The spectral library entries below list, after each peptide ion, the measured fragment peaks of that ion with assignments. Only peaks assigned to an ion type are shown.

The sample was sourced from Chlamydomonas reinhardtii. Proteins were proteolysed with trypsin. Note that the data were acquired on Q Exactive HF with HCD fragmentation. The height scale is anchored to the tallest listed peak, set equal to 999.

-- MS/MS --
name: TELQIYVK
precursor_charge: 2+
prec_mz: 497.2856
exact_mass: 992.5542
> 892.507 ... 44 (y7)
> 763.473 ... 256 (y6)
> 650.386 ... 96 (y5)
> 633.364 ... 109 (y5-NH3)
> 522.329 ... 176 (y4)
> 518.300 ... 89 (int. LQIY)
> 504.281 ... 47 (int. QIYV)
> 484.275 ... 36 (int. ELQI)
> 409.243 ... 230 (y3)
> 405.212 ... 63 (int. QIY)
> 376.223 ... 43 (int. IYV)
> 371.192 ... 33 (int. ELQ)
> 355.234 ... 202 (int. LQI)
> 353.182 ... 68 (int. ELQ-H2O)
> 344.180 ... 30 (b3)
> 246.182 ... 178 (y2)
> 231.097 ... 534 (b2)
> 229.156 ... 42 (y2-NH3)
> 213.087 ... 34 (b2-H2O)
> 203.103 ... 999 (a2)
> 147.113 ... 380 (y1)
> 136.076 ... 389 (Y immonium)
> 130.086 ... 218 (y1-NH3)
> 129.102 ... 255 (y1-H2O)
> 102.056 ... 89 (E immonium)
> 101.071 ... 115 (Q immonium)
P(correct): 99%

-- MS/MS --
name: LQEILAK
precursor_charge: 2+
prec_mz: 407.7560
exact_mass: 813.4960
> 684.393 ... 434 (y6-NH3)
> 683.410 ... 112 (y6-H2O)
> 573.364 ... 444 (y5)
> 467.251 ... 108 (b4-NH3)
> 466.263 ... 91 (b4-H2O)
> 444.320 ... 295 (y4)
> 371.193 ... 231 (b3)
> 356.217 ... 145 (int. EIL)
> 354.165 ... 141 (b3-NH3)
> 342.207 ... 172 (y6-H2O++)
> 338.209 ... 125 (int. EIL-H2O)
> 331.235 ... 529 (y3)
> 242.150 ... 304 (b2)
> 225.123 ... 269 (b2-NH3)
> 218.150 ... 754 (y2)
> 201.123 ... 396 (y2-NH3)
> 200.139 ... 227 (y2-H2O)
> 147.113 ... 691 (y1)
> 130.087 ... 403 (y1-NH3)
> 129.102 ... 999 (y1-H2O)
> 102.055 ... 103 (E immonium)
> 101.072 ... 392 (Q immonium)
P(correct): 99%

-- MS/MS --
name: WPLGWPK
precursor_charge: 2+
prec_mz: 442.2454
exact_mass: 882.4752
> 697.402 ... 344 (y6)
> 600.349 ... 124 (y5)
> 487.266 ... 186 (y4)
> 454.245 ... 193 (b4)
> 430.248 ... 38 (y3)
> 426.251 ... 231 (a4)
> 397.220 ... 34 (b3)
> 349.205 ... 184 (y6++)
> 284.137 ... 33 (b2)
> 268.165 ... 177 (int. PLG)
> 256.144 ... 47 (a2)
> 244.166 ... 667 (y2)
> 226.155 ... 139 (y2-H2O)
> 159.092 ... 999 (W immonium)
> 147.113 ... 181 (y1)
> 130.086 ... 59 (y1-NH3)
> 129.102 ... 142 (y1-H2O)
P(correct): 99%